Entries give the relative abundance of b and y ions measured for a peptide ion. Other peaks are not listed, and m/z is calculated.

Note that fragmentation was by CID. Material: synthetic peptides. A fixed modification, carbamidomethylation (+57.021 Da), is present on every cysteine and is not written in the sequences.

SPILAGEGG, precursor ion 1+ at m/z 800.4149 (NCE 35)
298.176/0.060 <b3>
390.162/0.040 <y5>
411.260/0.130 <b4>
482.297/0.340 <b5>
503.246/0.180 <y6>
539.319/0.150 <b6>
616.330/0.040 <y7>
668.361/1.000 <b7>
725.383/0.300 <b8>

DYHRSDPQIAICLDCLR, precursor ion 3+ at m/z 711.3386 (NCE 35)
282.134/0.020 <y4++>
286.632/0.030 <b4++>
288.203/0.020 <y2>
330.148/0.030 <b5++>
387.662/0.060 <b6++>
416.156/0.030 <b3>
418.691/0.080 <y6++>
436.188/0.020 <b7++>
448.234/0.100 <y3>
475.233/0.120 <y7++>
500.218/0.310 <b8++>
510.752/0.050 <y8++>
556.760/0.480 <b9++>
563.261/0.230 <y4>
567.294/0.040 <y9++>
572.258/0.030 <b4>
592.278/1.000 <b10++>
631.323/0.070 <y10++>
648.820/0.530 <b11++>
659.290/0.070 <b5>
676.345/0.310 <y5>
679.850/0.610 <y11++>
728.836/0.210 <b12++>
737.363/0.030 <y12++>
774.317/0.330 <b6>
780.879/0.030 <y13++>
785.378/0.130 <b13++>
836.375/0.540 <y6>
842.891/0.070 <b14++>
858.930/0.070 <y14++>
871.369/0.020 <b7>
922.906/0.100 <b15++>
927.459/0.050 <y15++>
949.459/0.380 <y7>
979.448/0.120 <b16++>
999.428/0.070 <b8>
1020.497/0.180 <y8>
1112.512/0.050 <b9>
1133.581/0.050 <y9>
1183.549/0.080 <b10>
1296.633/0.040 <b11>

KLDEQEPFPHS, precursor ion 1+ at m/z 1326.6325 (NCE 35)
486.256/0.030 <b4>
584.283/0.230 <y5>
614.314/0.020 <b5>
713.325/0.010 <y6>
743.357/0.230 <b6>
840.410/0.040 <b7>
841.384/0.060 <y7>
970.427/0.360 <y8>
987.478/0.580 <b8>
1084.531/0.050 <b9>
1085.453/0.150 <y9>
1198.537/0.110 <y10>
1221.590/1.000 <b10>

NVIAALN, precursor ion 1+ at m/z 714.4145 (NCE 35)
246.145/0.020 <y2>
327.203/0.040 <b3>
388.219/0.060 <y4>
398.240/0.080 <b4>
469.277/0.380 <b5>
501.303/0.110 <y5>
582.361/1.000 <b6>

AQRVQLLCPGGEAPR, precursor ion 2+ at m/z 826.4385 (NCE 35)
272.172/0.050 <y2>
342.177/0.010 <y7++>
343.209/0.380 <y3>
356.204/0.120 <b3>
422.193/0.010 <y8++>
455.272/0.060 <b4>
472.251/0.030 <y4>
478.735/0.030 <y9++>
485.269/0.010 <b8++>
529.273/0.050 <y5>
533.795/0.020 <b9++>
535.277/0.010 <y10++>
562.306/0.020 <b10++>
583.331/0.100 <b5>
586.294/0.070 <y6>
590.816/0.020 <b11++>
599.306/0.020 <y11++>
648.840/0.060 <y12++>
655.338/0.010 <b12++>
683.347/0.680 <y7>
690.856/0.020 <b13++>
696.415/0.150 <b6>
726.891/0.270 <y13++>
739.383/0.030 <b14++>
790.920/0.140 <y14++>
809.499/1.000 <b7>
843.378/0.570 <y8>
956.462/0.410 <y9>
969.530/0.440 <b8>
1066.583/0.030 <b9>
1069.546/0.300 <y10>
1123.604/0.070 <b10>
1180.625/0.200 <b11>
1197.604/0.280 <y11>
1296.673/0.380 <y12>
1309.668/0.870 <b12>
1380.705/0.400 <b13>
1477.758/0.100 <b14>

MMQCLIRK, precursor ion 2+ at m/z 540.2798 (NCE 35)
263.088/0.170 <b2>
303.214/0.358 <y2>
345.210/0.019 <y5++>
391.147/0.170 <b3>
409.239/0.490 <y6++>
416.298/0.283 <y3>
467.227/0.189 <b7++>
474.760/0.792 <y7++>
529.382/0.528 <y4>
551.177/0.076 <b4>
664.262/0.151 <b5>
689.413/0.906 <y5>
777.346/0.076 <b6>
817.471/1.000 <y6>
933.447/0.377 <b7>
948.512/0.151 <y7>

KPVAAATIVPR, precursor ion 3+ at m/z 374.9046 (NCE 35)
136.589/0.036 <y2++>
175.119/0.393 <y1>
186.124/0.071 <y3++>
269.671/0.036 <b6++>
272.172/1.000 <y2>
293.190/0.322 <y5++>
320.195/0.500 <b7++>
325.223/0.036 <b3>
371.240/0.214 <y3>
376.737/0.071 <b8++>
396.261/0.071 <b4>
426.271/0.500 <b9++>
467.298/0.143 <b5>
484.324/0.357 <y4>
538.335/0.322 <b6>
585.372/0.071 <y5>
639.382/0.322 <b7>
752.466/0.071 <b8>

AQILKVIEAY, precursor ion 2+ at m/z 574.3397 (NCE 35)
182.081/0.540 <y1>
200.103/0.490 <b2>
253.118/0.480 <y2>
313.187/0.400 <b3>
382.161/0.350 <y3>
383.763/0.030 <b7++>
426.271/0.260 <b4>
448.284/0.090 <b8++>
474.792/0.170 <y8++>
483.803/0.600 <b9++>
495.245/0.140 <y4>
538.821/0.070 <y9++>
554.366/0.090 <b5>
594.313/0.090 <y5>
653.434/0.200 <b6>
722.408/0.350 <y6>
766.519/1.000 <b7>
835.492/0.720 <y7>
895.561/0.750 <b8>
948.576/0.880 <y8>
966.598/0.930 <b9>

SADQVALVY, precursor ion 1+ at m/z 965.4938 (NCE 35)
501.230/0.030 <b5>
572.267/0.030 <b6>
685.352/0.240 <b7>
784.420/1.000 <b8>

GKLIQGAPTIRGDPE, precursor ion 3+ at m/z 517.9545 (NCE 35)
186.124/0.070 <b2>
245.113/0.170 <y2>
334.708/0.120 <b7++>
343.677/0.020 <y6++>
383.235/0.010 <b8++>
412.292/0.030 <b4>
417.162/0.020 <y4>
433.758/0.140 <b9++>
442.727/0.290 <y8++>
490.300/0.040 <b10++>
506.757/0.240 <y10++>
540.350/0.050 <b5>
568.351/0.100 <b11++>
570.786/0.020 <y11++>
573.263/0.020 <y5>
597.372/0.030 <b6>
627.328/0.010 <y12++>
654.375/0.330 <b13++>
668.409/0.210 <b7>
683.870/1.000 <y13++>
686.347/0.030 <y6>
702.902/0.140 <b14++>
787.394/0.020 <y7>
866.509/0.100 <b9>
884.447/0.120 <y8>

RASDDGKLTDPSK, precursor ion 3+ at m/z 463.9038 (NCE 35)
147.113/0.020 <y1>
234.145/0.020 <y2>
330.682/0.010 <y6++>
331.198/0.750 <y3>
422.220/0.040 <b8++>
423.240/0.230 <y8++>
430.204/0.130 <b4>
446.225/0.040 <y4>
472.743/0.020 <b9++>
480.753/0.130 <y9++>
530.257/1.000 <b10++>
545.231/0.230 <b5>
547.272/0.050 <y5>
581.783/0.020 <y11++>
602.253/0.040 <b6>
617.302/0.010 <y12++>
622.299/0.070 <b12++>
660.356/0.060 <y6>
730.348/0.030 <b7>